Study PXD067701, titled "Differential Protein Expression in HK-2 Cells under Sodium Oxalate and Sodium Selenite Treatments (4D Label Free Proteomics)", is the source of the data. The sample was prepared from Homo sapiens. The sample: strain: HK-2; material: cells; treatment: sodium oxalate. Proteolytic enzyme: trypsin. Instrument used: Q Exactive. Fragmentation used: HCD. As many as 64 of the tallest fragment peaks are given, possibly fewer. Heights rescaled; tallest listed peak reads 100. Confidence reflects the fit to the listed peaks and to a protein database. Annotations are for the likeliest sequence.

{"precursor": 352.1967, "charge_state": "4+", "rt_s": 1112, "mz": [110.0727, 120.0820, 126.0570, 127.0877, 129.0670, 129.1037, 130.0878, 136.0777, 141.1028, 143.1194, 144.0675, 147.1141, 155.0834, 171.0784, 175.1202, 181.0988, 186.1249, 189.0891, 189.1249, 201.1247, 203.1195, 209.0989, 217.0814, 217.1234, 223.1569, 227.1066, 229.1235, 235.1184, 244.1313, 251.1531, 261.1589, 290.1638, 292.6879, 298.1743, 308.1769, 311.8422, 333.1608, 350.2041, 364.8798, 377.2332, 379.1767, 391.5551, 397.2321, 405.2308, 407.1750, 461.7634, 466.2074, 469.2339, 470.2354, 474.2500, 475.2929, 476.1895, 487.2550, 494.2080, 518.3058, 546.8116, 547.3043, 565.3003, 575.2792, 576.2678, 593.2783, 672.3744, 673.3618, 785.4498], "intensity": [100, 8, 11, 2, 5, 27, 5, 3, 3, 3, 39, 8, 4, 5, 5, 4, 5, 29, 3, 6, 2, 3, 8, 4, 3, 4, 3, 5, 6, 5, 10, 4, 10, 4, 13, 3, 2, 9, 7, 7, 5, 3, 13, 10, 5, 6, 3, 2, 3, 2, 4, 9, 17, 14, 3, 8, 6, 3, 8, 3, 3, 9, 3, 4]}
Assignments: {"147.1141": "y1", "261.1589": "y2", "487.2550": "y4", "244.1313": "y4++", "308.1769": "y5++", "672.3744": "y6", "785.4498": "y7", "461.7634": "y8++", "518.3058": "y9++", "546.8116": "y10++", "364.8798": "y10+++", "397.2321": "y11+++", "298.1743": "y11++++", "217.0814": "b2", "129.1037": "y1-H2O", "130.0878": "y1-NH3", "189.0891": "a2", "127.0877": "internal-PG-CO", "155.0834": "internal-PG", "186.1249": "internal-GK", "223.1569": "internal-LH-CO", "227.1066": "internal-PE", "251.1531": "internal-LH", "405.2308": "internal-PGLH", "110.0727": "immonium H"}
Best candidate: DTPGLHIGKPENK, 99%
PTMs: none; Chemical formula: C61H100N18O20; Calculated mass: 1404.7361 Da; Bond coverage: 10 of 12; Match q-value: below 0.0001; Protein: Short/branched chain specific acyl-CoA dehydrogenase, mitochondrial (ACADSB, P45954); Location: 240-252; Stretches of unproven order: D1-T2, P10-E11